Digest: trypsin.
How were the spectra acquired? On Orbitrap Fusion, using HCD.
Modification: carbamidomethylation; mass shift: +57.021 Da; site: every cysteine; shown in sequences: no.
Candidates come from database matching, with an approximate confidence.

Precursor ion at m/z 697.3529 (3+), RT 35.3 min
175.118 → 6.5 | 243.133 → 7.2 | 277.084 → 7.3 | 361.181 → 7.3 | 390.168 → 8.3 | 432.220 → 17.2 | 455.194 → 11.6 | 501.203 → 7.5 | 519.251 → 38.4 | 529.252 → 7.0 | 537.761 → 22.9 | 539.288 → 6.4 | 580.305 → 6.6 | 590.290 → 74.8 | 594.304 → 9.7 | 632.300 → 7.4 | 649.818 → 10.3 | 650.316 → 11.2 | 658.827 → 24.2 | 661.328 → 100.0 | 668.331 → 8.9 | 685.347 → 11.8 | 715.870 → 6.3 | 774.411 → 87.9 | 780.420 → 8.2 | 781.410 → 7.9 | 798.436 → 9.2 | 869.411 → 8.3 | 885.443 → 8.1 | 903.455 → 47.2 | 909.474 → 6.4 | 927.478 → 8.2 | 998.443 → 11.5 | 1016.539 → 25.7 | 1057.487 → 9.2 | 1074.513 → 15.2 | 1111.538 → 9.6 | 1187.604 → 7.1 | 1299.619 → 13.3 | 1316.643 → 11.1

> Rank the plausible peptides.
QKDALEIEM[+15.9949]LELAASAADR (confident)

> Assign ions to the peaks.
175.118 y1, 243.133 int(LE), 277.084 int(EM[+15.9949]), 361.181 y3, 390.168 int(IEM[+15.9949]), 432.220 y4, 519.251 y5, 529.252 b9-NH3 2+, 537.761 b9 2+, 539.288 b5-NH3, 590.290 y6, 594.304 b10 2+, 649.818 b11-H2O 2+, 650.316 b11-NH3 2+, 658.827 b11 2+, 661.328 y7, 668.331 b6-NH3, 685.347 b6, 774.411 y8, 780.420 b7-H2O, 781.410 b7-NH3, 798.436 b7, 885.443 y9-H2O, 903.455 y9, 909.474 b8-H2O, 927.478 b8, 1016.539 y10, 1057.487 b9-NH3, 1074.513 b9, 1187.604 b10, 1299.619 b11-NH3, 1316.643 b11

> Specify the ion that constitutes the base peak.
m/z 661.328 is due to y7, that is, the last 7 residues (AASAADR), charge 1+.

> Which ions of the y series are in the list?
y1, y3, y4, y5, y6, y7, y8, y9 and y10.

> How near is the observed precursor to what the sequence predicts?
We calculate m/z 697.3527, so the error is +0.4 ppm.

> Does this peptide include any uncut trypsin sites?
Yes, 1; the enzyme did not cut after K2.